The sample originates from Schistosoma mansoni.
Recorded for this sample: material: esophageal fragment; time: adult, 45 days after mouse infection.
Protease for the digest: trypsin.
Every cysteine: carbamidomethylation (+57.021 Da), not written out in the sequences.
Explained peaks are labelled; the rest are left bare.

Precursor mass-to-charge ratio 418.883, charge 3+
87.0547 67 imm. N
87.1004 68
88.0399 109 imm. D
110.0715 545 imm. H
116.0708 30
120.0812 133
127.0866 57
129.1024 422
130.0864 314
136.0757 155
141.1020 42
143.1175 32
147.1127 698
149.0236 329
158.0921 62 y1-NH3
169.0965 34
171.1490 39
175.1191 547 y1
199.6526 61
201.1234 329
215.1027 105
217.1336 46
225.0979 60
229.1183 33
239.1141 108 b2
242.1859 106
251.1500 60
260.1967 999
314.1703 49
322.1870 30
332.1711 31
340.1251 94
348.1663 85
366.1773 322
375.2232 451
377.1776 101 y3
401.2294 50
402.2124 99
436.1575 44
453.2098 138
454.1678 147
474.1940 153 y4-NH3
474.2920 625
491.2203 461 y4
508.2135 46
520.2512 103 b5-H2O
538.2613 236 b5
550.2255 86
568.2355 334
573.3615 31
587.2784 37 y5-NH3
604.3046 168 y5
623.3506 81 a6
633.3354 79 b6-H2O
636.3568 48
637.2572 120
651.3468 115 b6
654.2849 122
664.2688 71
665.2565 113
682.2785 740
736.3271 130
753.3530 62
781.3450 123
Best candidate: HTEIGLLNSDR
Confidence: 90%
Could also be: none
Calculated monoisotopic mass: 1253.6364 Da
Matched intensity: 26%
From protein: Multivesicular body subunit 12A (A0A3Q0KEF9)
Species: Schistosoma mansoni